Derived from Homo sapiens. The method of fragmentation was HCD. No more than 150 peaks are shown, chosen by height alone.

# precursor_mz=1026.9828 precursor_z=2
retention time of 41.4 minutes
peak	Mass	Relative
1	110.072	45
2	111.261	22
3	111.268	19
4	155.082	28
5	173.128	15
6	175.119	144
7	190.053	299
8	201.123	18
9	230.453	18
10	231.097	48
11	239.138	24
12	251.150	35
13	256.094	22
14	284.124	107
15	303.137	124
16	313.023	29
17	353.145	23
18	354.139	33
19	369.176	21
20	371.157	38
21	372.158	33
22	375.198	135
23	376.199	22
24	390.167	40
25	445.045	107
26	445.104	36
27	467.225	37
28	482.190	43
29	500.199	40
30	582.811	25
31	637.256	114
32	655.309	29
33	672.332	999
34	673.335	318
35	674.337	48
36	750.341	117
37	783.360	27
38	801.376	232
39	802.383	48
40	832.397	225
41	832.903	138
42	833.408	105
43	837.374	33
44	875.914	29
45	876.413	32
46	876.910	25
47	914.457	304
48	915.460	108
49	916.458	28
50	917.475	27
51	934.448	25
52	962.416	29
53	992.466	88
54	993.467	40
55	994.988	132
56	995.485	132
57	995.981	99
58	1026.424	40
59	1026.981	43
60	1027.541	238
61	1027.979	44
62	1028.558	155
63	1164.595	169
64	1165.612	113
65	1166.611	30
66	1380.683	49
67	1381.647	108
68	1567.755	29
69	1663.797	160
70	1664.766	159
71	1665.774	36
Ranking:
* [Acetyl]-M[Oxidation]LSPGESEHLLEPAEAER (prob. 0.99)
Mods: acetylation on the N-terminus and oxidation on M1
Chemical formula: C86H137N23O33S
Calculated monoisotopic mass: 2051.9470 Da
Precursor mass error: +2.0 ppm
Bonds covered: 10 of 17
Protein match: Tumor necrosis factor receptor superfamily member 10B (TNFRSF10B, O14763)
Residues: 302-319
Residues whose order the peaks leave open: P4-E6, S7-E8, H9-L10, P13-E15, A16-E17
Matched peaks: H immonium 110.072, internal-PG 155.082, internal-LS-CO 173.128, y1 175.119, b1 190.053, internal-LS 201.123, b2-CH4SO 239.138, internal-HL 251.150, internal-PGE 284.124, b2 303.137, internal-SEH 354.139, internal-PAEA 369.176, internal-SPGE 371.157, y3 375.198, y3 13C 376.199, b3 390.167, internal-SEHL 467.225, internal-PGESE 500.199, y10^2+ 582.811, internal-PGESEH 637.256, y6-NH3 655.309, y6 672.332, y6 13C 673.335, y6 13C2 674.337, y7-H2O 783.360, y7 801.376, y7 13C 802.383, y15^2+ 832.397, y15^2+ 13C 832.903, y15^2+ 13C2 833.408, y16^2+ 875.914, y16^2+ 13C 876.413, y16^2+ 13C2 876.910, y8 914.457, y8 13C 915.460, y8 13C2 916.458, b9-CH4SO 962.416, prec-CH4SO^2+ 994.988, prec-CH4SO^2+ 13C 995.485, prec-CH4SO^2+ 13C2 995.981, prec^2+ 1026.981, y10 1164.595, y12 1380.683, b12 1381.647, y15 1663.797